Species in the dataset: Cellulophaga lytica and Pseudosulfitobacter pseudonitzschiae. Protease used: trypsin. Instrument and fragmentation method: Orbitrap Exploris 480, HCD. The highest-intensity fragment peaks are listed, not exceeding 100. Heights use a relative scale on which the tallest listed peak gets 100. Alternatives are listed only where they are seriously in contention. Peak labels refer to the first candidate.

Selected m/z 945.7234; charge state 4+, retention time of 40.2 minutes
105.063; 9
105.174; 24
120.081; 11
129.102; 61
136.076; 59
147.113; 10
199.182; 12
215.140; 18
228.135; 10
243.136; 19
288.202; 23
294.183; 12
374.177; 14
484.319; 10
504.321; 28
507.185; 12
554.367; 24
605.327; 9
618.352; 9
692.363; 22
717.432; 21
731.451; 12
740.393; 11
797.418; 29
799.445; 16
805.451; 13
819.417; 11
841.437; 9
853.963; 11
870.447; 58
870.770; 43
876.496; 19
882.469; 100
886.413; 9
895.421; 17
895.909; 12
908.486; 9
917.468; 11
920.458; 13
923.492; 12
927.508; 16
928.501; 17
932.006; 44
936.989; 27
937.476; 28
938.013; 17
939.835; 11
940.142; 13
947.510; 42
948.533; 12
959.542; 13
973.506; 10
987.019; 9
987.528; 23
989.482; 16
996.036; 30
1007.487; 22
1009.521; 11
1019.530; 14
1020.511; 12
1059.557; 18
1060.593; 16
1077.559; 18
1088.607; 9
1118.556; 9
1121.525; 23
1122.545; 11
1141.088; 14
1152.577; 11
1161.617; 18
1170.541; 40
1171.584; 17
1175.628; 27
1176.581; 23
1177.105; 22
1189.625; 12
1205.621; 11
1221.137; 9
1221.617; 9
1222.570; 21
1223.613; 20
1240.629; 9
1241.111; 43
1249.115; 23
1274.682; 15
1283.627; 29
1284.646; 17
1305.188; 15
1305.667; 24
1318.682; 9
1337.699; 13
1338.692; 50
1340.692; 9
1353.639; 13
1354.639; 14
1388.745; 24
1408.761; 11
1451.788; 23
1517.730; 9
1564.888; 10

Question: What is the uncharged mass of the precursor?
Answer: Taking the proton mass 1.00728 off the m/z and then multiplying by 4 gives 3778.864 Da.

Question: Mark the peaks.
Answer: y1+ = 147.113; y5+ = 605.327; y6+ = 692.363; y7+ = 805.451; y9+ = 947.510; y10+ = 1060.593; y12+ = 1337.699; y13+ = 1408.761; y14++ = 740.393; y15++ = 797.418; y16++ = 853.963; y17++ = 882.469; y18++ = 932.006; y19++ = 996.036; y20++ = 1077.559; y24++ = 1249.115; y25++ = 1305.667; y25+++ = 870.770; b8+ = 920.458; b9+ = 1007.487; b10+ = 1170.541; b11+ = 1283.627; b16++ = 895.421; y1-H2O+ = 129.102; y18-NH3++ = 923.492; y19-H2O++ = 987.019; y19-NH3++ = 987.528; y24-NH3++ = 1240.629; b9-H2O+ = 989.482; b16-H2O++ = 886.413; int. IGG = 228.135; imm Y = 136.076

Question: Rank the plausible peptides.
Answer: {"KIDGQNYTSYIGGDNYQVGINAANYIAALSSNKEK": 0.99}
Likely co-fragmented peptide: KAQLLYSEIDLNPLFK (2+), giving y2+ = 294.183; y4+ = 504.321; b5+ = 554.367; b6+ = 717.432; y6+ = 731.451; y9+ = 1088.607; b10+ = 1161.617; y10+ = 1175.628; y11+ = 1338.692; b12+ = 1388.745; y12+ = 1451.788